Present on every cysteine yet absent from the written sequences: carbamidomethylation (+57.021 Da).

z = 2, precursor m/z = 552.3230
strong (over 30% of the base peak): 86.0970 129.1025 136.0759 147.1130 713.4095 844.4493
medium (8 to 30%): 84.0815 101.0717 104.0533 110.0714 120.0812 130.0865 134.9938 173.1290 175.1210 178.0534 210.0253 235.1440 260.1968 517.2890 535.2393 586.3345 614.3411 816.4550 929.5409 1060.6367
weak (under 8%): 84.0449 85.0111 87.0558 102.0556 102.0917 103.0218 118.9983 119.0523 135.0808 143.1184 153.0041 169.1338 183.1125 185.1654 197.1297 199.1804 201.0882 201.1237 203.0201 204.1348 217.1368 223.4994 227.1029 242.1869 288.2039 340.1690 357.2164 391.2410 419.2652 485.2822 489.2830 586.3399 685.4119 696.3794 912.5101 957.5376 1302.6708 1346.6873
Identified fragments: 84.0815 = immonium K-17 | 86.0970 = immonium L/I | 104.0533 = immonium M | 120.0812 = immonium F | 129.1025 = y_1-18 | 130.0865 = y_1-17 | 147.1130 = y_1 | 169.1338 = int. PV-28 | 197.1297 = int. PV | 242.1869 = y_2-18 | 260.1968 = y_2 | 391.2410 = y_3 | 517.2890 = b_4 | 614.3411 = b_5 | 685.4119 = a_6 | 696.3794 = b_6-17 | 713.4095 = b_6 | 816.4550 = a_7 | 844.4493 = b_7 | 929.5409 = a_8 | 957.5376 = b_8
Ranked matches:
#1 [Carbamyl]-RIGFPVMIK 55%
Precursor neutral mass: 1102.631 Da

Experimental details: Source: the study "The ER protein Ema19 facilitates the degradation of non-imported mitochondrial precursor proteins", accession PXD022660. Species listed for the study: Chlamydomonas reinhardtii and Saccharomyces cerevisiae. Conditions of this sample: material: cell lysate; medium: full medium with 2% glucose; extract: GFP-Trap co-immunoprecipitation, on-bead tryptic digest. Proteins were digested with trypsin. Spectrometer: Q Exactive HF. Note that fragments of known charge are reported as if singly charged.